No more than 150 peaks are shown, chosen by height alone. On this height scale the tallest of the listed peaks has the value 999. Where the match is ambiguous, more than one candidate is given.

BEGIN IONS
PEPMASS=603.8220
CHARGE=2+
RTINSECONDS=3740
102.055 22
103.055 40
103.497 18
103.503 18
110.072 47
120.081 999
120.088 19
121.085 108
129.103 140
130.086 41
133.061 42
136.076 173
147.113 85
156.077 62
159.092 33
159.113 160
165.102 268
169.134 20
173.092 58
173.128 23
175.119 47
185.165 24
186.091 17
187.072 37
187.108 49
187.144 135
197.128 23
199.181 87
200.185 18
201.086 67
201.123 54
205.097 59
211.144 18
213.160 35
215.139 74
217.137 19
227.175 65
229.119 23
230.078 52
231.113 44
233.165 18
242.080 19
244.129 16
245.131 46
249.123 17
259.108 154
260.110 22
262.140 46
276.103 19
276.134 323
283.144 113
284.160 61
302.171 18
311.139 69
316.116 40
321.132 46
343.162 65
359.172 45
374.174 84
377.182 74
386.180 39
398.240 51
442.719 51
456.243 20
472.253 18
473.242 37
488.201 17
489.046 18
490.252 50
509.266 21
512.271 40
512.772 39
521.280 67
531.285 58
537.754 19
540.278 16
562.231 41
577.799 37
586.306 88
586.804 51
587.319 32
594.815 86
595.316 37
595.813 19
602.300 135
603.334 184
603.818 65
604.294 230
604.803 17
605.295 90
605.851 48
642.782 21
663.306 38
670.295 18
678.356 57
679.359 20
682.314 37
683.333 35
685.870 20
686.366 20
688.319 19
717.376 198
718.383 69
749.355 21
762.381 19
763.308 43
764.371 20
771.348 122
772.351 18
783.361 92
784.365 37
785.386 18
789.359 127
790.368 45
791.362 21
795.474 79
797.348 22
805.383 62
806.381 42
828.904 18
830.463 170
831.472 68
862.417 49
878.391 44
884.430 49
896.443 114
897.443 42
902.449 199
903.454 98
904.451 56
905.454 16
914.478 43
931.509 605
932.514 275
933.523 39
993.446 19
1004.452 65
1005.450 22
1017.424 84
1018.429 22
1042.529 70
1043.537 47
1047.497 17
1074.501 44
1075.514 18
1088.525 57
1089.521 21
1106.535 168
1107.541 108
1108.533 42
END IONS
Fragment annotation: 120.081 = imm. F; 931.509 = y8; 276.134 = b2; 932.514 = y8 isotope; 717.376 = y6; 830.463 = y7; 259.108 = b2-NH3; 129.103 = y1-H2O; 121.085 = imm. F isotope; 594.815 = parent-H2O++; 147.113 = y1; 377.182 = b3; 1042.529 = b9-H2O; 718.383 = y6 isotope; 831.472 = y7 isotope; 521.280 = y9-H2O++; 603.818 = parent++; 343.162 = int. IND; 490.252 = y4; 1043.537 = b9-H2O isotope; 262.140 = y2; 359.172 = b3-H2O; 914.478 = y8-NH3; 130.086 = y1-NH3; 933.523 = y8 2nd isotope; 595.316 = parent-H2O++ isotope; 473.242 = b4-NH3; 260.110 = b2-NH3 isotope; 456.243 = int. LIND; 595.813 = parent-H2O++ 2nd isotope; 472.253 = b4-H2O; 244.129 = y2-H2O
Top hit: FQTLINDLDK
Confidence: 99%
Alternative assignments: nothing close
Modifications: none
Chemical formula: C54H87N13O18
Precursor mass error: +0.2 ppm
Share of listed intensity explained: 40%
Bonds covered: 6 of 9
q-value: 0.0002
Measured neutral mass: 1205.629 Da

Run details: The sample was sourced from Rattus norvegicus. The sample: strain: Sprague-Dawley; material: primary hippocampal neurons; extract: streptavidin pull-down of biotinylated proteins. Enzyme used for proteolysis: trypsin. The fragments were produced by HCD.